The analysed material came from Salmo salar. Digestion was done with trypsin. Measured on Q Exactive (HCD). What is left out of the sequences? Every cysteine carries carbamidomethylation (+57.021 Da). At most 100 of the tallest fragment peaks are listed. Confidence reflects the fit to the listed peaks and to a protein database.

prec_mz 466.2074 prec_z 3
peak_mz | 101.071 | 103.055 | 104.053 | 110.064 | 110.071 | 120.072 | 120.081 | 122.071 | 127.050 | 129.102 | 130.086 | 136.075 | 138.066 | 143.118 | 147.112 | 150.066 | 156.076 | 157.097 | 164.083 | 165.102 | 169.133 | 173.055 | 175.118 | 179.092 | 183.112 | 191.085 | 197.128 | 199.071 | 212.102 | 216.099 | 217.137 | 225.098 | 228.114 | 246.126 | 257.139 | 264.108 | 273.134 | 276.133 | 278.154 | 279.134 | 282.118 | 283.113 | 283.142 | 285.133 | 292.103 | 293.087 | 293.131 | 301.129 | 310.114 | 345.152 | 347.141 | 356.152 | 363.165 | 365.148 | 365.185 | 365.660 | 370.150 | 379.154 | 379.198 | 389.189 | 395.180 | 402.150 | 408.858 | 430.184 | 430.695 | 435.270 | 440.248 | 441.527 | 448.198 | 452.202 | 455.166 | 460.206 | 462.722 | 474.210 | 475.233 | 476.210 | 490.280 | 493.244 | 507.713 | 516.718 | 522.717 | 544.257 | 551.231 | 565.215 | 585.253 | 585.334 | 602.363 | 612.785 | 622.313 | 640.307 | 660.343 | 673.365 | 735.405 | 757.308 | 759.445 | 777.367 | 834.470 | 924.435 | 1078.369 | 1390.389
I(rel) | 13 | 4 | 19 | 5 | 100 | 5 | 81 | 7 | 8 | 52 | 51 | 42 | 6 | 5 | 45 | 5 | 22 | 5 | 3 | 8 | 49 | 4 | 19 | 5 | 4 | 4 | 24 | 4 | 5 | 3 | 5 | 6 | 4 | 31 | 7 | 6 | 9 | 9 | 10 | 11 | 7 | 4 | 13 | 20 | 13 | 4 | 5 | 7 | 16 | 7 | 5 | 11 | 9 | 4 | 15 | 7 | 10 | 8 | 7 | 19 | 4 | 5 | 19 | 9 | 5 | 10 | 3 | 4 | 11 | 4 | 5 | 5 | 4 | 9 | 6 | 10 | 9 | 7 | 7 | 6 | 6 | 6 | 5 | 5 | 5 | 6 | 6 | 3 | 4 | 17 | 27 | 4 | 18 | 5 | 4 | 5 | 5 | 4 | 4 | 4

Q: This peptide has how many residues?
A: Number of residues: 11.

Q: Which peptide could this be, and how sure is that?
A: GN[Deamidated]HYFHFQSMK (strong, 95%)

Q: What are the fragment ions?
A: 101.071: immonium Q, 104.053: immonium M, 110.071: immonium H, 120.081: immonium F, 129.102: y1-H2O, 130.086: y1-NH3, 136.075: immonium Y, 147.112: y1, 173.055: b2, 216.099: QS internal, 257.139: FH-CO internal, 273.134: HY-CO internal, 276.133: FQ internal, 278.154: y2, 282.118: a3, 285.133: FH internal, 292.103: b3-H2O, 293.087: b3-NH3, 301.129: HY internal, 310.114: b3, 363.165: FQS internal, 365.185: y3, 370.150: b6-H2O 2+, 379.154: b6 2+, 389.189: y6 2+, 408.858: y9 3+, 448.198: HYF internal, 455.166: b4-H2O, 460.206: precursor-H2O 3+, 462.722: y7 2+, 475.233: y4-H2O, 476.210: y4-NH3, 493.244: y4, 507.713: b8-H2O 2+, 516.718: b8 2+, 544.257: y8 2+, 551.231: b9-H2O 2+, 585.253: HYFH internal, 612.785: y9 2+, 640.307: y5, 757.308: b6, 777.367: y6, 924.435: y7